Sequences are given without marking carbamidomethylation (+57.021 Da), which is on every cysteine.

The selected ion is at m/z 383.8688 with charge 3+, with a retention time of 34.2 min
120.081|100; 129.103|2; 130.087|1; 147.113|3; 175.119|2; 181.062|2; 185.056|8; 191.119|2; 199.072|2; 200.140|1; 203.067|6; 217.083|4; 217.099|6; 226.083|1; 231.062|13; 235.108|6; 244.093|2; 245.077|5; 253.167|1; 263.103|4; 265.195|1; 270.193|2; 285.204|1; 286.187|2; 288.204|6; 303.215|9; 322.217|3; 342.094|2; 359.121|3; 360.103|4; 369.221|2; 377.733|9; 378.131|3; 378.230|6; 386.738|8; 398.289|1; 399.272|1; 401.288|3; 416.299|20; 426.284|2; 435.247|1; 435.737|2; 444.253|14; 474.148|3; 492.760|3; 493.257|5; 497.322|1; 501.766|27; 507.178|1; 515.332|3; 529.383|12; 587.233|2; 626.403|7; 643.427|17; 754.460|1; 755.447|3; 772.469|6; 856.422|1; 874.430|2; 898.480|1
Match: FDDENLIRK
Match confidence: 99%
Other contenders: nothing close
Molecular formula: C50H80N14O17
Precursor error: +1.7 ppm
Share of listed intensity explained: 87%
Fragment annotation: F immonium at 120.08 | y1-H2O at 129.10 | y1-NH3 at 130.09 | y1 at 147.11 | y3-NH3^2 at 200.14 | internal DD-CO at 203.07 | internal DE-CO at 217.08 | internal EN-H2O at 226.08 | internal DD at 231.06 | a2 at 235.11 | internal EN at 244.09 | internal DE at 245.08 | b2 at 263.10 | y4^2 at 265.20 | internal IR at 270.19 | y2-H2O at 285.20 | y2-NH3 at 286.19 | y2 at 303.22 | y5^2 at 322.22 | internal DDE-H2O at 342.09 | internal DEN at 359.12 | internal DDE at 360.10 | y6-H2O^2 at 377.73 | b3 at 378.13 | y6^2 at 386.74 | y3-H2O at 398.29 | y3-NH3 at 399.27 | y3 at 416.30 | y7-H2O^2 at 435.25 | y7-NH3^2 at 435.74 | y7^2 at 444.25 | internal DDEN at 474.15 | y8-H2O^2 at 492.76 | y8-NH3^2 at 493.26 | internal NLIR at 497.32 | y8^2 at 501.77 | b4 at 507.18 | y4 at 529.38 | y5-NH3 at 626.40 | y5 at 643.43 | y6-H2O at 754.46 | y6-NH3 at 755.45 | y6 at 772.47

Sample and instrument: The sample was obtained from Homo sapiens. The peptides result from digestion with trypsin. Fragmentation: HCD.